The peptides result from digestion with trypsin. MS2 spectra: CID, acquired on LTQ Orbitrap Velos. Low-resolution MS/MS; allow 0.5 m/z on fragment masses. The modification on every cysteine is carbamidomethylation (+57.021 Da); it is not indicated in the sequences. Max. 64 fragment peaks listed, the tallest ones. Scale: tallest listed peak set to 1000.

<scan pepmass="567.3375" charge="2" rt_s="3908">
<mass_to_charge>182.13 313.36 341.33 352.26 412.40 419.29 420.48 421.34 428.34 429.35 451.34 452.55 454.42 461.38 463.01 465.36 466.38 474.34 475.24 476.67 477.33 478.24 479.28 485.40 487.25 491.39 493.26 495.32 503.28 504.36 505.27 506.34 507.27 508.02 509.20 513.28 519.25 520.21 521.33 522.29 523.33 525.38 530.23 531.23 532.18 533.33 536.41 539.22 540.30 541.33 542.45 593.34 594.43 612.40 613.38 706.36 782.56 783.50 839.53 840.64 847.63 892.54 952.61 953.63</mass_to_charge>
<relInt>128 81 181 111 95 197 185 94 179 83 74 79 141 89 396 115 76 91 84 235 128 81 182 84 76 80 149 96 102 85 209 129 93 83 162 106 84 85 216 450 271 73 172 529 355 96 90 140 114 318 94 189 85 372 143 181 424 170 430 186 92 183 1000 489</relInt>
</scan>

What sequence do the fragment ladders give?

A precursor at m/z 567.3375 with charge 2+ means a neutral mass of 1132.660 Da.

y series, C-terminal end first, starting from the mass of water plus a proton (19.018):
y1 182.13: +163.11 = Y
y3 352.26: +170.13 = tentatively A + V, or G + L/I, order unknown
y4 465.36: +113.10 = L/I
y5 522.29: +56.93 = G
y6 593.34: +71.05 = A
y7 706.36: +113.02 = L/I
y8 892.54: +186.18 = W
How far from the last y ion to MH+? 241.13 = tentatively K/Q + L/I, order unknown

b series (read from the N-terminus; start 1.007, a proton):
b? 428.34: +427.33 = an unassigned stretch
b? 541.33: +112.99 = L/I
b? 612.40: +71.07 = A
b? 782.56: +170.16 = tentatively A + V, or G + L/I, order unknown
b? 839.53: +56.97 = G
b? 952.61: +113.08 = L/I
MH+ minus water minus the last b ion: 163.05 = Y

Putting the steps together: [241.13]WLAGLGLY. This is not a full sequence. Any L could be I.

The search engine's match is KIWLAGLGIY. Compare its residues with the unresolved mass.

241.13 Da is KI, whose residues add up to 241.179.
Calculated mass 1132.664 Da; observed 1132.660 Da.

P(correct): 0.99
Peaks accounted for: 182.13 -> y1; 352.26 -> y3; 428.34 -> b3; 465.36 -> y4; 513.28 -> a4; 522.29 -> y5; 541.33 -> b4; 542.45 -> b4 isotope; 593.34 -> y6; 612.40 -> b5; 613.38 -> b5 isotope; 706.36 -> y7; 782.56 -> b7; 783.50 -> b7 isotope; 839.53 -> b8; 840.64 -> b8 isotope; 892.54 -> y8; 952.61 -> b9; 953.63 -> b9 isotope